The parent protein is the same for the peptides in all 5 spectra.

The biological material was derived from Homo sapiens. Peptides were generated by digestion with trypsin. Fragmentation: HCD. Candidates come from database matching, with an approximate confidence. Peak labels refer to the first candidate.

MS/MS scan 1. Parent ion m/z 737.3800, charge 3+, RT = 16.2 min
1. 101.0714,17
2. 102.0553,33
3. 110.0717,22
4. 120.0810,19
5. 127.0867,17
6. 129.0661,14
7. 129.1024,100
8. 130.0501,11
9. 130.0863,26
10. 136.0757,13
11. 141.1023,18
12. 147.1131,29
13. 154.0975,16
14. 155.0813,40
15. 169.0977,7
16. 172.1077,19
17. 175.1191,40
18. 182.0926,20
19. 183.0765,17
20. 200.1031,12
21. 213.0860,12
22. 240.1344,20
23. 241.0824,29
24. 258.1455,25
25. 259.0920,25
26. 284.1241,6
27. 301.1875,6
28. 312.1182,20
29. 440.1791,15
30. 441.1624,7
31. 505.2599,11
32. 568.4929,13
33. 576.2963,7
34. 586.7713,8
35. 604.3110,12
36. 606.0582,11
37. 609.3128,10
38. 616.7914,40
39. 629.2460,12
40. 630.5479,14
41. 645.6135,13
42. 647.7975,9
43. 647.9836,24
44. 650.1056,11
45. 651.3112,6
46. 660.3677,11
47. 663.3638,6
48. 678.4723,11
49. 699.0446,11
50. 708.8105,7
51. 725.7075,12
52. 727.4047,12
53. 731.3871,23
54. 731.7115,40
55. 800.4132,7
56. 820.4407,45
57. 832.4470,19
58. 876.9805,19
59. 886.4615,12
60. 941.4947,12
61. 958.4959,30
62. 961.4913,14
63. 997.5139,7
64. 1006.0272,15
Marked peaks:
147.1131 y1 +K
505.2599 y4 +TQE
576.2963 y5 +A
663.3638 y11^2+
727.4047 y12^2+ +K
820.4407 y14^2+ +GE
876.9805 y15^2+ +I
941.4947 y16^2+ +E
1006.0272 y17^2+ +E
200.1031 b2 +QA
129.1024 y1-H2O
130.0863 y1-NH3
258.1455 y2-H2O
800.4132 y7-H2O
997.5139 y17-NH3^2+
182.0926 b2-H2O
183.0765 b2-NH3
312.1182 b3-NH3
440.1791 b4-H2O
441.1624 b4-NH3
101.0714 a1
172.1077 a2
731.3871 precursor-H2O^3+
731.7115 precursor-NH3^3+
102.0553 immonium E
110.0717 immonium H
Candidates, best first:
#1 QAEEIGEKLHRTELATQEK, 90%

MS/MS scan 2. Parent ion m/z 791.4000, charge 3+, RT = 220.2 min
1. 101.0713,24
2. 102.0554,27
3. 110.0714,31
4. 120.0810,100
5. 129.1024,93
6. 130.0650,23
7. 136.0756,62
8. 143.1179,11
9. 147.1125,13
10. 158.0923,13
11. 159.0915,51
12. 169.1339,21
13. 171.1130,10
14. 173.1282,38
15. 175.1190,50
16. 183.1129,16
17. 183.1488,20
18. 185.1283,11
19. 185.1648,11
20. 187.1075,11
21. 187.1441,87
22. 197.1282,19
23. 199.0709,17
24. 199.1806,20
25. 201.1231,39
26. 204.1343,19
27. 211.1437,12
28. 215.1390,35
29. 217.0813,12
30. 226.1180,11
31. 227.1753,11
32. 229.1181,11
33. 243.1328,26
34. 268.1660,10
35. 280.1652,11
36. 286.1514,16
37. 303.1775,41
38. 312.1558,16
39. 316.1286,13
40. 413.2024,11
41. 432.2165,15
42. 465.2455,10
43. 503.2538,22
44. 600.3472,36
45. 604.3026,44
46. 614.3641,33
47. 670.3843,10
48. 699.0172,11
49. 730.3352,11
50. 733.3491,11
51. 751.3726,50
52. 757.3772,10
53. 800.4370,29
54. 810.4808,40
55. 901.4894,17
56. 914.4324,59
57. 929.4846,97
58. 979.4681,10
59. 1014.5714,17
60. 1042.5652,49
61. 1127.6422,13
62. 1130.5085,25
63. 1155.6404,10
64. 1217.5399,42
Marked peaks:
175.1190 y1 +R
303.1775 y2 +Q
432.2165 y3 +E
503.2538 y4 +A
604.3026 y5 +T
751.3726 y6 +F
914.4324 y7 +Y
1130.5085 y9 +SE
1217.5399 y10 +S
158.0923 b3^2+ +GRT
614.3641 b6 +VTV
800.4370 b7 +W
929.4846 b8 +E
465.2455 b8^2+
1042.5652 b9 +L
1155.6404 b10 +I
286.1514 y2-NH3
901.4894 a8
1014.5714 a9
173.1282 internal-TV-CO
183.1129 internal-TV-H2O
199.0709 internal-SE-H2O
199.1806 internal-LI-CO
201.1231 internal-TV
215.1390 internal-EL-CO
217.0813 internal-SE
227.1753 internal-LI
243.1328 internal-EL
316.1286 internal-WE
101.0713 immonium Q
102.0554 immonium E
120.0810 immonium F
136.0756 immonium Y
159.0915 immonium W
Candidates, best first:
#1 GRTVTVWELISSEYFTAEQR, 99%

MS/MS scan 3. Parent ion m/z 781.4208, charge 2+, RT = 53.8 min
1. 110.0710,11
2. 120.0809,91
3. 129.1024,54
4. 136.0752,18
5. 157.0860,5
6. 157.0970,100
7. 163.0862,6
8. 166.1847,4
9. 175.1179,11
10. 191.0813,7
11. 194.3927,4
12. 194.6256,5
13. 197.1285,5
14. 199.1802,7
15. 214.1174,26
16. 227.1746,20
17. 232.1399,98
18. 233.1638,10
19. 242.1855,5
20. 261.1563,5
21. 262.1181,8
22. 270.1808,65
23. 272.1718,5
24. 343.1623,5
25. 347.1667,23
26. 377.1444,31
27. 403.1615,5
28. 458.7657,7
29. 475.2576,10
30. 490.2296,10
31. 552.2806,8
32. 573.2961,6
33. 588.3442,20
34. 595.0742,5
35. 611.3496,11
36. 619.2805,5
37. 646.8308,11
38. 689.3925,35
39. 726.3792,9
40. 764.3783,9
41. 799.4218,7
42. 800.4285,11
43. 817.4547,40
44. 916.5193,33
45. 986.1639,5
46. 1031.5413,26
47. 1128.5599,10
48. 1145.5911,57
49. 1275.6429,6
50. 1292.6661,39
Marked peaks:
175.1179 y1 +R
232.1399 y2 +G
347.1667 y3 +D
475.2576 y4 +K
588.3442 y5 +L
689.3925 y6 +T
817.4547 y7 +Q
916.5193 y8 +V
458.7657 y8^2+
1031.5413 y9 +D
1145.5911 y10 +N
573.2961 y10^2+
1292.6661 y11 +F
646.8308 y11^2+
157.0970 b1 +[Carbamyl]-L
270.1808 b2 +L
800.4285 y7-NH3
1128.5599 y10-NH3
1275.6429 y11-NH3
129.1024 a1
242.1855 a2
262.1181 internal-FN
343.1623 internal-DVQ
377.1444 internal-FND
490.2296 internal-LFND
120.0809 immonium F
Candidates, best first:
#1 [Carbamyl]-LLFNDVQTLKDGR, 99%

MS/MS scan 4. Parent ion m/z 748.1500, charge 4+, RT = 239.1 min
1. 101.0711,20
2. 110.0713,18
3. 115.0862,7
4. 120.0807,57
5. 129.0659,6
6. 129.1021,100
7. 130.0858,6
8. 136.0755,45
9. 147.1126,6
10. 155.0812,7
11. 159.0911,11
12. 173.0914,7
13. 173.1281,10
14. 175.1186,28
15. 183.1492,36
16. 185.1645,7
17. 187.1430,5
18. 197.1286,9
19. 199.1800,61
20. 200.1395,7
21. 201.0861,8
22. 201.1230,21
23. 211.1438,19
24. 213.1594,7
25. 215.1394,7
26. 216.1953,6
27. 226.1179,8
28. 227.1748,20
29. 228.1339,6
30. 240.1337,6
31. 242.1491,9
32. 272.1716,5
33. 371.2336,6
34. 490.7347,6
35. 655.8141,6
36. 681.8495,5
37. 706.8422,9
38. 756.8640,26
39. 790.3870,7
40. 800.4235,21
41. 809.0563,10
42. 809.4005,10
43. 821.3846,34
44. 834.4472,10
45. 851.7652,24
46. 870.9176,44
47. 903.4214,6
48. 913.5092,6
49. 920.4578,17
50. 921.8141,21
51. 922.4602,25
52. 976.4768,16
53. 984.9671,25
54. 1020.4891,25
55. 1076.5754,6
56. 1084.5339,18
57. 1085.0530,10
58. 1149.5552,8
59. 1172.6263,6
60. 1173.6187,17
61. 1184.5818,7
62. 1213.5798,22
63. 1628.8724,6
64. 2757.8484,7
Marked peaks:
175.1186 y1 +R
920.4578 y7
655.8141 y10^2+ +QVY
756.8640 y12^2+ +TT
821.3846 y13^2+ +E
870.9176 y14^2+ +V
984.9671 y16^2+ +EV
1020.4891 y17^2+ +A
1084.5339 y18^2+ +K
1184.5818 y20^2+ +AE
809.0563 y21^3+ +G
851.7652 y22^3+ +K
921.8141 y24^3+ +PL
227.1748 b2 +LL
903.4214 y7-NH3
976.4768 y16-NH3^2+
199.1800 a2
129.0659 internal-GA
173.0914 internal-AE-CO
183.1492 internal-LP-CO
200.1395 internal-KA
201.0861 internal-AE
211.1438 internal-LP
228.1339 internal-QV
101.0711 immonium Q
136.0755 immonium Y
Candidates, best first:
#1 LLPLKGAEKAEVVETTQVYTEEETRR, 99%

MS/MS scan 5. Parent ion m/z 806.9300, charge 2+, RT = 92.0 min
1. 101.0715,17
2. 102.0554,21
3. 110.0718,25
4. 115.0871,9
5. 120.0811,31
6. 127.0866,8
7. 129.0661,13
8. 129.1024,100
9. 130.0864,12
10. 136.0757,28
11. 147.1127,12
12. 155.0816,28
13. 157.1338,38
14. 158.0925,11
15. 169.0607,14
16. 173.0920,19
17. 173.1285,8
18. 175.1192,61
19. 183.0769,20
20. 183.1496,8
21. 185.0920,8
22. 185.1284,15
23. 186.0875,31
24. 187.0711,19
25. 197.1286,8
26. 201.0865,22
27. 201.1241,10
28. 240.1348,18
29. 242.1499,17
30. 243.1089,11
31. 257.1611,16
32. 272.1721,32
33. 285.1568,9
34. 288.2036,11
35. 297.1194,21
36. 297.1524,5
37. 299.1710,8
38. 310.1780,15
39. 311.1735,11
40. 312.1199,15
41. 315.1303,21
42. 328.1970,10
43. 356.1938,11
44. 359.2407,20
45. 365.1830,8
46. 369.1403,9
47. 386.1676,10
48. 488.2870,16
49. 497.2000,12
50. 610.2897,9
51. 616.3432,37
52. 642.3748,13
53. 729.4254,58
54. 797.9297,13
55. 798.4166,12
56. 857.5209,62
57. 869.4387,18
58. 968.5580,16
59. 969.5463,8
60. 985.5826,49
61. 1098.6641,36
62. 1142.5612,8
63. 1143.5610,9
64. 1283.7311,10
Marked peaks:
175.1192 y1 +R
288.2036 y2 +L
359.2407 y3 +A
488.2870 y4 +E
616.3432 y5 +Q
729.4254 y6 +L
857.5209 y7 +K
985.5826 y8 +Q
1098.6641 y9 +L
642.3748 y11^2+ +GQ
201.0865 b2 +EA
158.0925 y1-NH3
968.5580 y8-NH3
183.0769 b2-H2O
312.1199 b3-H2O
369.1403 b4-H2O
497.2000 b5-H2O
610.2897 b6-H2O
102.0554 a1
173.0920 a2
797.9297 precursor-H2O^2+
798.4166 precursor-NH3^2+
157.1338 internal-AL-CO
169.0607 internal-EG-H2O
185.1284 internal-AL
186.0875 internal-GQ
187.0711 internal-EG
242.1499 internal-QL
257.1611 internal-QK
297.1194 internal-EGQ-H2O
299.1710 internal-GQL
315.1303 internal-EGQ
386.1676 internal-AEGQ
101.0715 immonium Q
Candidates, best first:
#1 EAEGQLQKLQEALR, 90%

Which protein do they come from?
Plectin (PLEC, Q15149).